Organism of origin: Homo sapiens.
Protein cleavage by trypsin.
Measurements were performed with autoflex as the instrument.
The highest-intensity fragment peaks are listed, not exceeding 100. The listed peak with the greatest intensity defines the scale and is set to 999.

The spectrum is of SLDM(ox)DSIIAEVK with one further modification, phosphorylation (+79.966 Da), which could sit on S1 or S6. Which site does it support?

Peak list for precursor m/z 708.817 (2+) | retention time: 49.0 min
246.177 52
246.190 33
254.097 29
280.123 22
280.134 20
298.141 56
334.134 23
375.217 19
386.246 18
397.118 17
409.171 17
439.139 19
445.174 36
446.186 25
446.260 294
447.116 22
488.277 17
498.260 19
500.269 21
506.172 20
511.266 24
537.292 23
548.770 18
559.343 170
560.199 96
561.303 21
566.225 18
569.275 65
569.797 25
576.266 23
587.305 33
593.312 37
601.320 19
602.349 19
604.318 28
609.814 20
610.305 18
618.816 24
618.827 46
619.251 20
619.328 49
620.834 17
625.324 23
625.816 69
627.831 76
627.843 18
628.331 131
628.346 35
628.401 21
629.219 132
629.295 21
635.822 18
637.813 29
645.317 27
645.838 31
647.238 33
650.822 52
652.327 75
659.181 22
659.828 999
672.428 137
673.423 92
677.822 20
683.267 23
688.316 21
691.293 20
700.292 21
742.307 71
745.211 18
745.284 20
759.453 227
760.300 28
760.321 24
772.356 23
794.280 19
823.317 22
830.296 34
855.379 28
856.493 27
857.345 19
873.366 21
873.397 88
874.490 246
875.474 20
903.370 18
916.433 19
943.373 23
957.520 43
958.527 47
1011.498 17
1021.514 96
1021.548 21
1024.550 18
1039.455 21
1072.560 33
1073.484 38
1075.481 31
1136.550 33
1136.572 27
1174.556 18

The assignment to S1 agrees with y7 at 759.453, y8 at 874.490 and y9 at 1021.514, while the assignment to S6 does not. The site is S1, and the peptide is written S(ph)LDM(ox)DSIIAEVK.

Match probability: 99%
Annotation: {"y2 +VK": 246.177, "y3 +E": 375.217, "y4 +A": 446.260, "y5 +I": 559.343, "y6 +I": 672.428, "y7 +S": 759.453, "y8 +D": 874.490, "y9 +M(ox)": 1021.514, "y9 2+": 511.266, "y10 +D": 1136.550, "y11 2+ +L": 625.324, "b6": 745.211, "y8-H2O": 856.493, "y9-CH4SO": 957.520, "b3-H3PO4": 298.141, "b4-H3PO4": 445.174, "b5-H3PO4": 560.199, "b6-H3PO4": 647.238, "b7-H3PO4": 760.321, "b8-H3PO4": 873.397, "b10-H3PO4": 1073.484, "precursor-H3PO4 2+": 659.828, "y9-CH4SO M+1": 958.527}